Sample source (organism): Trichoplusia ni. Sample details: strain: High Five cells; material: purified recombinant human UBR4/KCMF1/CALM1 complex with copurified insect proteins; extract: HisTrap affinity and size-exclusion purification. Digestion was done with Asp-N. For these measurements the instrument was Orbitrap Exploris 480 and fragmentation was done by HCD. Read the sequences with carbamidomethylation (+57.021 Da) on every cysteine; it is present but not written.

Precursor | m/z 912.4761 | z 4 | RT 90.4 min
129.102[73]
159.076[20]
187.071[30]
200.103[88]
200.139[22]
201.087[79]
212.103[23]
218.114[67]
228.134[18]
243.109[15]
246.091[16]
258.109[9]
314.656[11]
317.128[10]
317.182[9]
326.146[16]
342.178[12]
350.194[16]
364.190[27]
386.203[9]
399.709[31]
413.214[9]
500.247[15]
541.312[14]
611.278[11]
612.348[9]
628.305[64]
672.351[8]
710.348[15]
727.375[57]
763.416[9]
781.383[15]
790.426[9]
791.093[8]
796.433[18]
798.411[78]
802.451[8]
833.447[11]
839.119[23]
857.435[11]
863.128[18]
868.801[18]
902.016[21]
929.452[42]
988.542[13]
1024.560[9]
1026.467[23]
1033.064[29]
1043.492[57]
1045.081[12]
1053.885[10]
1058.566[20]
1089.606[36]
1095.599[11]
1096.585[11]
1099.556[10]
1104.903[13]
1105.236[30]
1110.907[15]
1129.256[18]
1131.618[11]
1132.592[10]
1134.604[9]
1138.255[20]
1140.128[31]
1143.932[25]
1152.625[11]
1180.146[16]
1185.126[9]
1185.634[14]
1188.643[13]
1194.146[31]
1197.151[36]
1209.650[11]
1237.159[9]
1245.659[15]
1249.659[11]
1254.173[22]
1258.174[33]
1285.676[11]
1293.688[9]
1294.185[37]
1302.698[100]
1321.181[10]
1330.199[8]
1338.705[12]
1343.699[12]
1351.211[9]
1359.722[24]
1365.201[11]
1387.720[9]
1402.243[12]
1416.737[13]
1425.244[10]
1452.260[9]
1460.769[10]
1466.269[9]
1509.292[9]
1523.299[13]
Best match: DAAKNQVAMNPNNTIFDAKRLIGRKFEDATVQA (firm, 99%)
PTMs: none; Chemical formula: C157H256N48O50S; Theoretical neutral mass: 3645.8686 Da; Mass error: +1.8 ppm; Intensity explained: 67%; Backbone bonds with an ion: 18 of 32; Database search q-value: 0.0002; Observed mass: 3645.875 Da; Order not fixed by the main ion series: D1-A2, F16-D17, A18-K19, R20-T30, Q32-A33
Labelled peaks:
a2: 159.076
b2: 187.071
y2-H2O: 200.103
int AK: 200.139
y2-NH3: 201.087
int NP: 212.103
y2: 218.114
int QV: 228.134
int NQ: 243.109
int MN: 246.091
b3: 258.109
b6++: 314.656
int AMN: 317.128
y3: 317.182
int NPN: 326.146
int NQV: 342.178
b7++: 364.190
b4: 386.203
b8++: 399.709
int NQVA: 413.214
b5: 500.247
b6-NH3: 611.278
b6: 628.305
b7-NH3: 710.348
b7: 727.375
b8-NH3: 781.383
b8: 798.411
y14++: 802.451
y23+++: 868.801
y16++: 902.016
b9: 929.452
y18-NH3++: 1024.560
b10-NH3: 1026.467
y18++: 1033.064
b10: 1043.492
y19++: 1089.606
b30+++: 1110.907
y20-NH3++: 1131.618
y20++: 1140.128
b31+++: 1143.932
y21-NH3++: 1188.643
y21++: 1197.151
y22-NH3++: 1245.659
y22++: 1254.173
y23-H2O++: 1293.688
y23-NH3++: 1294.185
y23++: 1302.698
y24-NH3++: 1351.211
y24++: 1359.722
y25-NH3++: 1416.737
y25++: 1425.244
y26++: 1460.769